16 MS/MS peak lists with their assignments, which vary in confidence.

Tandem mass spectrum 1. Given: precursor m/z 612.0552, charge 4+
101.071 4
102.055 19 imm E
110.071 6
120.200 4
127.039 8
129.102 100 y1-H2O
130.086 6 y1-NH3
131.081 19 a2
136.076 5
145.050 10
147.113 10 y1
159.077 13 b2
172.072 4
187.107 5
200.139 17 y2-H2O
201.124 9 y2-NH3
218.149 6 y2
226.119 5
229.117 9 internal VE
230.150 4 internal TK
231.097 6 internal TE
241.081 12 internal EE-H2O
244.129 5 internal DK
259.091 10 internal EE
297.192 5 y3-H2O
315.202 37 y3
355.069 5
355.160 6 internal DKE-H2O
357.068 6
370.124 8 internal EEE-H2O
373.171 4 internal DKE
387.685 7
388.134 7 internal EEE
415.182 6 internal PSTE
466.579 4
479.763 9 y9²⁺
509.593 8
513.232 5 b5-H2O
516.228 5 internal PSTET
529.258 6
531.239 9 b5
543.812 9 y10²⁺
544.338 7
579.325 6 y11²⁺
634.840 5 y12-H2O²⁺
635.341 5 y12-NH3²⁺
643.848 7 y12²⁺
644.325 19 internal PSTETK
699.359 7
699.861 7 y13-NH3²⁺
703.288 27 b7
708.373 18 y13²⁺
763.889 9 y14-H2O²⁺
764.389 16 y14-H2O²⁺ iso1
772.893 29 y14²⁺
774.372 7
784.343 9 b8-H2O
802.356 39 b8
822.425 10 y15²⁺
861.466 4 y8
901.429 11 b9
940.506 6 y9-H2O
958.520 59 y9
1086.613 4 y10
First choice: SADKEN(deam)GVVEEEAKPSTETKPAK
Confidence in the match: fairly confident, 95%
Calculated monoisotopic mass: 2444.1918 Da
Protein: Recombination repair protein 1 (Rrp1, P27864)
Precursor neutral mass: 2444.192 Da
Residues the ladder does not order: S1-A2, D3-E5, N6-G7, S16-K20

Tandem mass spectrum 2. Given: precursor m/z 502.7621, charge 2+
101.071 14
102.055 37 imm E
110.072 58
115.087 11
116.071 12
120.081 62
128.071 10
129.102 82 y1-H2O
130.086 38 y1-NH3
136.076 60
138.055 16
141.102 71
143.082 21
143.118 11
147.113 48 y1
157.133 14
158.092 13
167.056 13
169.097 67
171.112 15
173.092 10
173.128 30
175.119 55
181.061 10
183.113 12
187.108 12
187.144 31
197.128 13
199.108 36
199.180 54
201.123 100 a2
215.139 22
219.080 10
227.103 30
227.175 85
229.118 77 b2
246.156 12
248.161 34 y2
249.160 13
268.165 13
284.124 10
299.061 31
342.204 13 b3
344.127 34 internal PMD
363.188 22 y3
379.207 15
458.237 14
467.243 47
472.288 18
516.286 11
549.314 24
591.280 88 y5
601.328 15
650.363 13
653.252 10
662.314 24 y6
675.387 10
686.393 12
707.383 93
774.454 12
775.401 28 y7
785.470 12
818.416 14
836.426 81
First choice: VELAPMDTK as its M+1 isotope
Confidence in the match: confident, 99%
Calculated monoisotopic mass: 1002.5056 Da
Precursor neutral mass: 1003.510 Da (M+1 peak)
Residues the ladder does not order: V1-E2, P5-M6

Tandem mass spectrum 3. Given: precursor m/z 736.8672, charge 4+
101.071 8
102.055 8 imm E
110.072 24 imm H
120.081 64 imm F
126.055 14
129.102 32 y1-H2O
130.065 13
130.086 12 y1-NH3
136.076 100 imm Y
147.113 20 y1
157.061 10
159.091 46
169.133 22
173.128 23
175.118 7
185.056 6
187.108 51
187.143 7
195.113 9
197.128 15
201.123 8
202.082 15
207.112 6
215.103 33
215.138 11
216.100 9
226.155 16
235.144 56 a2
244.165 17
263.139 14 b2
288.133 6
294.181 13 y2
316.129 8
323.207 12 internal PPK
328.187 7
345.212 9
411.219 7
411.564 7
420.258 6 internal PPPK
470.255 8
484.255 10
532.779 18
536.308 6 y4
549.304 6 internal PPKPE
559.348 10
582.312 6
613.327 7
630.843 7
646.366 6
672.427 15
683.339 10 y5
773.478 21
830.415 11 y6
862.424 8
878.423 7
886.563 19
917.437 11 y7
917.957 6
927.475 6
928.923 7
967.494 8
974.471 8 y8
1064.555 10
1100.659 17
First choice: VYPPPKPEPPSHPVFANDGSFM(ox)ELFK as its M+1 isotope
Confidence in the match: fairly confident, 90%
Calculated monoisotopic mass: 2942.4313 Da
Protein: GH15549p (CG1809, Q9I7R7)
Precursor neutral mass: 2943.440 Da (M+1 peak)
Residues the ladder does not order: V1-Y2, P3-D18, E23-L24

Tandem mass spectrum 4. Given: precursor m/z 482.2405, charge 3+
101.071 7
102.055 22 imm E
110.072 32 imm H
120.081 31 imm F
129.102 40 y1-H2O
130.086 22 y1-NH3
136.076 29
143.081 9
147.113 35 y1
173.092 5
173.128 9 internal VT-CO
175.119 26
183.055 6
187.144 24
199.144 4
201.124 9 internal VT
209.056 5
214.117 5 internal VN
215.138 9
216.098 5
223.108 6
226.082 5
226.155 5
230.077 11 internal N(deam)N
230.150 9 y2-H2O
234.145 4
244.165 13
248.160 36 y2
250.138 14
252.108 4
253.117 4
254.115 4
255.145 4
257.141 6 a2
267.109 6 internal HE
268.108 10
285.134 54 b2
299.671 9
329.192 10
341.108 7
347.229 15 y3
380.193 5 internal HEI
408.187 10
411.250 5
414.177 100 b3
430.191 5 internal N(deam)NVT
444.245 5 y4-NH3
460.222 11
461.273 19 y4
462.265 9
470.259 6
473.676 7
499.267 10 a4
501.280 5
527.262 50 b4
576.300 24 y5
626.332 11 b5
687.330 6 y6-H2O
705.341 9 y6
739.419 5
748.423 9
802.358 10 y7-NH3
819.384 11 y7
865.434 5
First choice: FHEIVNEN(deam)NVTK
Confidence in the match: fairly confident, 95%
Calculated monoisotopic mass: 1443.6994 Da
Protein: Ribosomal L1 domain-containing protein CG13096 (CG13096, Q9VLK2)
Precursor neutral mass: 1443.700 Da
Residues the ladder does not order: F1-H2

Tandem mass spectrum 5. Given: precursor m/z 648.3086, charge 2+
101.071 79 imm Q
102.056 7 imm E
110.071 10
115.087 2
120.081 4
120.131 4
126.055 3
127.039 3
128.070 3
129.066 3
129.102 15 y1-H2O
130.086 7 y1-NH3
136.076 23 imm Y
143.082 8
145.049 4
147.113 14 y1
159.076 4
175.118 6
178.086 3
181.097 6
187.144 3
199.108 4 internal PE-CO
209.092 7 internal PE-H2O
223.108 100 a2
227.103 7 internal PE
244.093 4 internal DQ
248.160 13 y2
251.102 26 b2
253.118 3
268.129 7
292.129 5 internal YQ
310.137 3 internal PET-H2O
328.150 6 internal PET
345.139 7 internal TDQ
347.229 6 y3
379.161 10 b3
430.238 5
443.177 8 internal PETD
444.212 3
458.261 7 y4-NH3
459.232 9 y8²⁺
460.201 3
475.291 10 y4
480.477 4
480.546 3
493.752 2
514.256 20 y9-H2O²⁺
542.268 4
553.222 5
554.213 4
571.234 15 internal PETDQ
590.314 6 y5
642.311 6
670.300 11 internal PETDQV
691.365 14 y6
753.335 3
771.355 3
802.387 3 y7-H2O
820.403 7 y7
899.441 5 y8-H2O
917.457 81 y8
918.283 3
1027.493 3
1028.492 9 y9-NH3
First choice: SYQPETDQVTK
Confidence in the match: confident, 99%
Calculated monoisotopic mass: 1294.6041 Da
Precursor neutral mass: 1294.603 Da
Residues the ladder does not order: S1-Y2

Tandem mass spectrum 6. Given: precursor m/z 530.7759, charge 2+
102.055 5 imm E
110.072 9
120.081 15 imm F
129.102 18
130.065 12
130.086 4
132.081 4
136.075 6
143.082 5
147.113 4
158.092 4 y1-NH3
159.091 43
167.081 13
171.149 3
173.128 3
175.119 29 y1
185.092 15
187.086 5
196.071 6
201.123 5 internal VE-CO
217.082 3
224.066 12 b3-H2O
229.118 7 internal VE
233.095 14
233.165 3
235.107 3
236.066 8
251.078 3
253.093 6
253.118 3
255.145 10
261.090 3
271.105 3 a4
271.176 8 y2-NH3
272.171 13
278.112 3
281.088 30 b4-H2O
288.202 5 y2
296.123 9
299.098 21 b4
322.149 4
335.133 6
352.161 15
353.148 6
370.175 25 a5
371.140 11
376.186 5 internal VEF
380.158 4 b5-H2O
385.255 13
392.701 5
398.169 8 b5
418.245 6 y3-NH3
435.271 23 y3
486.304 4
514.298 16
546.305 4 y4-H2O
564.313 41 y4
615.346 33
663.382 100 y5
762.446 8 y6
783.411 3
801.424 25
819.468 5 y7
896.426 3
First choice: D(-h2o)GSGVVEFLR
Confidence in the match: leaning, 65%
Next best: DGS(-h2o)GVVEFLR - doubtful, 20%
Protein: LD40489p (SF2, Q9V3W7)
Precursor neutral mass: 1059.537 Da

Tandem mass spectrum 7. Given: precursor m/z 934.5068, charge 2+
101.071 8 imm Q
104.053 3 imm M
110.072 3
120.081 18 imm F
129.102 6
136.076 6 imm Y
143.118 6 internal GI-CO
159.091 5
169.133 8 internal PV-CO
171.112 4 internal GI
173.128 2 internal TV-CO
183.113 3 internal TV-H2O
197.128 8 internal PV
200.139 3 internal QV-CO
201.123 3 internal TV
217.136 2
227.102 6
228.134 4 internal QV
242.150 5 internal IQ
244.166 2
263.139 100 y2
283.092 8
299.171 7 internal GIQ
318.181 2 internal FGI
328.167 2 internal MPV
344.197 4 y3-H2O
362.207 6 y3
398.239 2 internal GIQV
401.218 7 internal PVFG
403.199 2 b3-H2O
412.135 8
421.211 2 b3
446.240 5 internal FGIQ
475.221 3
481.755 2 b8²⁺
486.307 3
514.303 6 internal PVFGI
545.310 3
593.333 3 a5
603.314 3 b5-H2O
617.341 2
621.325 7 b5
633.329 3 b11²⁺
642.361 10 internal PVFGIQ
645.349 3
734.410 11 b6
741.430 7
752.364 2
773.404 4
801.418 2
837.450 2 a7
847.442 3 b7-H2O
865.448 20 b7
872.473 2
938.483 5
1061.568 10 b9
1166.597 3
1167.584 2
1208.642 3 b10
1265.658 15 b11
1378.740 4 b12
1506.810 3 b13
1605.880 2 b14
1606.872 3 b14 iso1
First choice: KYETVIMPVFGIQVPF
Confidence in the match: confident, 99%
Calculated monoisotopic mass: 1866.9954 Da
Protein: FACT complex subunit spt16 (dre4, Q8IRG6)
Precursor neutral mass: 1866.999 Da
Residues the ladder does not order: K1-E3, T4-V5, P15-F16

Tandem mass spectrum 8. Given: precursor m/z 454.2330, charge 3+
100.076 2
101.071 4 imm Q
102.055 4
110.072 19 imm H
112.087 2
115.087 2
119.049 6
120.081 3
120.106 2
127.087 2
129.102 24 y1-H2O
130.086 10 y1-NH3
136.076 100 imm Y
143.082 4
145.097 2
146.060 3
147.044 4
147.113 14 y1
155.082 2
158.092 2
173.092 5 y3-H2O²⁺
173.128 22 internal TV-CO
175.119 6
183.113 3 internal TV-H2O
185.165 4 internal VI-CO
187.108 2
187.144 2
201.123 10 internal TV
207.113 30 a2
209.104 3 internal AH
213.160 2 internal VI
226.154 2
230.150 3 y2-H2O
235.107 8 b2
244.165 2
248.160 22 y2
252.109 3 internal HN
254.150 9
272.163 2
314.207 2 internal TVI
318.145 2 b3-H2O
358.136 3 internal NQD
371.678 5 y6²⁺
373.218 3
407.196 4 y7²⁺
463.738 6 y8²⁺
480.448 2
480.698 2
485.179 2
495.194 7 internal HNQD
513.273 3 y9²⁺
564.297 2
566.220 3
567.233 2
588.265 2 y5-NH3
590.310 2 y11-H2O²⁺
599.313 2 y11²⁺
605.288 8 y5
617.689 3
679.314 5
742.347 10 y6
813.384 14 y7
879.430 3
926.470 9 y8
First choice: YATVIAHNQDTK
Confidence in the match: confident, 99%
Calculated monoisotopic mass: 1359.6783 Da
Precursor neutral mass: 1359.677 Da
Residues the ladder does not order: N8-D10

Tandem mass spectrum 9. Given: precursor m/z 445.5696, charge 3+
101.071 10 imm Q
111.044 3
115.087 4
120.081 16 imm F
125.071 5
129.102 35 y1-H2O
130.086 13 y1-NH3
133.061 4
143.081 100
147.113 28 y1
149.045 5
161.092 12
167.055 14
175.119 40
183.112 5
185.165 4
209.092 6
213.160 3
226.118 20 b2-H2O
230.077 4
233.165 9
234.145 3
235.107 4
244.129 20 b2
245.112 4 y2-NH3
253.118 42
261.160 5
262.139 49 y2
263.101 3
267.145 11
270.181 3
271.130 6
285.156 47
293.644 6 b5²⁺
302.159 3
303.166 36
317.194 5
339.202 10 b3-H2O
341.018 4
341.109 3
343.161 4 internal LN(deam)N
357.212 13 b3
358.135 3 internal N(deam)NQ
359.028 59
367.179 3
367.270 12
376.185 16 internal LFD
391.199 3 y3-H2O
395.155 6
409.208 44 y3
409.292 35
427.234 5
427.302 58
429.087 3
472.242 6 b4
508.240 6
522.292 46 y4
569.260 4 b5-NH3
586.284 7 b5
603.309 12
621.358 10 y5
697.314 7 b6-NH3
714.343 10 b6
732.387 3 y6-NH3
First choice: DKLN(deam)NQVLFDK
Confidence in the match: fairly confident, 85%
Next best: DKLNN(deam)QVLFDK - doubtful, 15%
Calculated monoisotopic mass: 1333.6878 Da
Protein: Small ribosomal subunit protein eS25 (RpS25, P48588)
Precursor neutral mass: 1333.687 Da
Residues the ladder does not order: D1-K2

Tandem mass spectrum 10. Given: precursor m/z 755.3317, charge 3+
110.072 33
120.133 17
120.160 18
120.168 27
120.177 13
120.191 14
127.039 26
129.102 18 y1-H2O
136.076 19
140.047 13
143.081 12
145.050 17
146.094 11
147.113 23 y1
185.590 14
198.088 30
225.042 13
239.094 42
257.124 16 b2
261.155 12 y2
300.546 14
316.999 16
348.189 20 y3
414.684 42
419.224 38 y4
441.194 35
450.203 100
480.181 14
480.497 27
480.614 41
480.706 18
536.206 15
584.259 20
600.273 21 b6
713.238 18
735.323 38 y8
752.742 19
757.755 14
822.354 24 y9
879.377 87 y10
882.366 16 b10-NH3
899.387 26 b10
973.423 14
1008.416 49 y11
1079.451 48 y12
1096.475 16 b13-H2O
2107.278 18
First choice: QQQGSAGGNAAGSAAEGSGSGN(deam)ASNK
Confidence in the match: fairly confident, 85%
Calculated monoisotopic mass: 2262.9697 Da
Protein: Coatomer subunit beta (betaCOP, P45437)
Precursor neutral mass: 2262.973 Da
Residues the ladder does not order: Q3-A6, G7-A10, A11-A14, G19-N22

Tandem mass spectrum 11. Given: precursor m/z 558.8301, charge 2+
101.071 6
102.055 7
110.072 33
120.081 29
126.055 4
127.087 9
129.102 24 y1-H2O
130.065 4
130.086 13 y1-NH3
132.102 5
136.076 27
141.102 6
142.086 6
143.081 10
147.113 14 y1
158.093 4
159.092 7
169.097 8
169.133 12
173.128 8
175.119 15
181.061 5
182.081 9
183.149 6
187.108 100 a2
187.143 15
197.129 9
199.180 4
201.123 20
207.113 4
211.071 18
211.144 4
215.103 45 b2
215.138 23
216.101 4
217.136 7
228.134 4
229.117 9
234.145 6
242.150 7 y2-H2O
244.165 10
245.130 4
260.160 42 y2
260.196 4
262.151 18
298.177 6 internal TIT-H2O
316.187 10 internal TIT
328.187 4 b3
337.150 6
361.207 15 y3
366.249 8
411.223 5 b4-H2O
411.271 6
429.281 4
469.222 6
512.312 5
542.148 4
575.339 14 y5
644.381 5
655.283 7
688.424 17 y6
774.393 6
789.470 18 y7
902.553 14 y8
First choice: DVLTITLTP(ox)K
Confidence in the match: leaning, 75%
Precursor neutral mass: 1115.646 Da

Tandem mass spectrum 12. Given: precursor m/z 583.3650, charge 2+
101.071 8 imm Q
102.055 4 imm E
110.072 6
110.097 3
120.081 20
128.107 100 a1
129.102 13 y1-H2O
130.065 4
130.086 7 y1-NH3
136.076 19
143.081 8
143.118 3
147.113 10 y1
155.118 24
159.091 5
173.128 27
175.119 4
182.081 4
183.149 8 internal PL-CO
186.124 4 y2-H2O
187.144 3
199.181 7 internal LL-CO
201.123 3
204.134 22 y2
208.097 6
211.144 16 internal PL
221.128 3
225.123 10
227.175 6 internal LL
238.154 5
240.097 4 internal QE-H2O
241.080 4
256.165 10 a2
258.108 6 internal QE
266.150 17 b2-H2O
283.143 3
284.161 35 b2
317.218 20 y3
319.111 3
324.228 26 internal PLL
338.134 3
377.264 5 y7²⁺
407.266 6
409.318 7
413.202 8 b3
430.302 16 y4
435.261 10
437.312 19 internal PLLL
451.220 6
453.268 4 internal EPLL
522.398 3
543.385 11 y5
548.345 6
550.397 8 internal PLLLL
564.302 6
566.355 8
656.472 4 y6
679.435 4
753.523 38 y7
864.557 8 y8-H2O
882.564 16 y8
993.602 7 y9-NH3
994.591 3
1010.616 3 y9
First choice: (ac)-LQEPLLLLGK
Confidence in the match: fairly confident, 85%
Calculated monoisotopic mass: 1164.7118 Da
Protein: Small ribosomal subunit protein uS9 (RpS16, Q9W237)
Precursor neutral mass: 1164.715 Da
Residues the ladder does not order: none

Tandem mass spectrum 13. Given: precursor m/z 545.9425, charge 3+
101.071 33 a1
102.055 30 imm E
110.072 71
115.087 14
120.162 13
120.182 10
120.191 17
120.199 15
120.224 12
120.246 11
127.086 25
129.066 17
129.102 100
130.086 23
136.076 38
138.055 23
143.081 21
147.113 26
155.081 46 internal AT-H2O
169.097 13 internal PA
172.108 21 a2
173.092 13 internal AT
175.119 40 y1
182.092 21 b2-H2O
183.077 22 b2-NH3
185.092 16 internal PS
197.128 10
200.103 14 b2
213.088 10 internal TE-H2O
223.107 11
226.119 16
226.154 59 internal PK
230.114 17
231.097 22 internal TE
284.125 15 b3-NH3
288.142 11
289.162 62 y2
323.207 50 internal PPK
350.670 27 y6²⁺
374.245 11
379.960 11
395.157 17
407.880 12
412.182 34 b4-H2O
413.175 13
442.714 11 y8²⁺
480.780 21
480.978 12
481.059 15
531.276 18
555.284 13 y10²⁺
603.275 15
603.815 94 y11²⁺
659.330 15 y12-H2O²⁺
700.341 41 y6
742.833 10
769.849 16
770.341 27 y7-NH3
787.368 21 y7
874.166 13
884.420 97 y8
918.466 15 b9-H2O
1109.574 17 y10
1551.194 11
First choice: QATEPPKPSPAQN(deam)NR
Confidence in the match: fairly confident, 95%
Calculated monoisotopic mass: 1634.8012 Da
Protein: Exosome complex component 10 homolog (Rrp6, Q9VFF3)
Precursor neutral mass: 1634.806 Da
Residues the ladder does not order: Q1-A2, T3-E4, P6-K7, P10-N13

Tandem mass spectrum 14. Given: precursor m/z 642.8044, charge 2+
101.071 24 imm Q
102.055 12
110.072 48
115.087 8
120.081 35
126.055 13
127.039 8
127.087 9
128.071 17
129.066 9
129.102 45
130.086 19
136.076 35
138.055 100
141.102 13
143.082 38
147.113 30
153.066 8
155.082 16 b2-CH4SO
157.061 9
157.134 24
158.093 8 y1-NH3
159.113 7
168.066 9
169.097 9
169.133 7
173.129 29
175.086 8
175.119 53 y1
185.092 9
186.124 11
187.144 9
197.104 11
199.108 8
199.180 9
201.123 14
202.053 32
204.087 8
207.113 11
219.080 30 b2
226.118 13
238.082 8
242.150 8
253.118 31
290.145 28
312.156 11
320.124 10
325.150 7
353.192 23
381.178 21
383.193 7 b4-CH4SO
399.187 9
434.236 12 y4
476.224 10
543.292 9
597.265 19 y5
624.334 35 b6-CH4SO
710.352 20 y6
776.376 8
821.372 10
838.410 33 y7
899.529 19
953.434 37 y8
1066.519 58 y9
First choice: AM(ox)LDQLM(diox)GTTR
Confidence in the match: fairly confident, 90%
Calculated monoisotopic mass: 1283.5850 Da
Protein: Putative RNA-binding protein Alsin2 (Alsin2, Q9VVI1)
Precursor neutral mass: 1283.594 Da
Residues the ladder does not order: A1-M2, G8-T10

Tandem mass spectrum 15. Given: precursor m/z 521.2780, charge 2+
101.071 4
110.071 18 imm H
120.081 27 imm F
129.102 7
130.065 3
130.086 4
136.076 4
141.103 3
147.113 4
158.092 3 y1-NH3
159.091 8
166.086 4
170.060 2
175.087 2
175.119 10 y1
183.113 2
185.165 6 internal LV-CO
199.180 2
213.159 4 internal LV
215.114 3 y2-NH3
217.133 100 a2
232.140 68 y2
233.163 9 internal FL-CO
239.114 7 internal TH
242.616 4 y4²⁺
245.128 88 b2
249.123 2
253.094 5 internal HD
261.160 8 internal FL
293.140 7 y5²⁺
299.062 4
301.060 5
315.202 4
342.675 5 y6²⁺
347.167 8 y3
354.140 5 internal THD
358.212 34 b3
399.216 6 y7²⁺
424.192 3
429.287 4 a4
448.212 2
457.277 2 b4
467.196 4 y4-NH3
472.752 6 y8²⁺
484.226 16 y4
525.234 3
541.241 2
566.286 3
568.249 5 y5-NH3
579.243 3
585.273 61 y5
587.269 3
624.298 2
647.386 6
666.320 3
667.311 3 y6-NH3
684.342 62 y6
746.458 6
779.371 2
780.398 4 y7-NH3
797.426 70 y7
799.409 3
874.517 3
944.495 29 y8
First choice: PFLVTHDGR
Confidence in the match: confident, 99%
Calculated monoisotopic mass: 1040.5403 Da
Protein: Small ribosomal subunit protein eS4 (RpS4, P41042)
Precursor neutral mass: 1040.541 Da
Residues the ladder does not order: none

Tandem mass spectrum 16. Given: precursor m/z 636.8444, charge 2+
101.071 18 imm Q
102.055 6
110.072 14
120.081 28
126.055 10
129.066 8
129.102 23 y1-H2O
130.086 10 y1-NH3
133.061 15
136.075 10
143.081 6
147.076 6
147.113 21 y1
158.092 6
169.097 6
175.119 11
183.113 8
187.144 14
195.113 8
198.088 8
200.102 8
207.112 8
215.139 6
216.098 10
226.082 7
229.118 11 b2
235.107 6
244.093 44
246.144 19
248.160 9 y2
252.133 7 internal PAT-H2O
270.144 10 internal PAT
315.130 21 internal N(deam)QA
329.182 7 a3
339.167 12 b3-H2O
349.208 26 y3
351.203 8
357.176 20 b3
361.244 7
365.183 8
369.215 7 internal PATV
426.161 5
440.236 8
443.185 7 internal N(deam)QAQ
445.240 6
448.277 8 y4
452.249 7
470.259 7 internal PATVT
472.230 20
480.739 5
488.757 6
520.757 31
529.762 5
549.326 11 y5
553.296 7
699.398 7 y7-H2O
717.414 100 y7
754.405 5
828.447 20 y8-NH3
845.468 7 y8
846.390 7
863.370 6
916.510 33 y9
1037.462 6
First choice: LN(deam)QAQPATVTTK
Confidence in the match: confident, 99%
Calculated monoisotopic mass: 1271.6721 Da
Protein: Eukaryotic translation initiation factor 6 (eIF6, P56538)
Precursor neutral mass: 1271.674 Da
Residues the ladder does not order: L1-N2, P6-A7

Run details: The sample comes from Drosophila melanogaster. Digested with trypsin. Tandem mass spectra were obtained on Q Exactive by means of HCD fragmentation.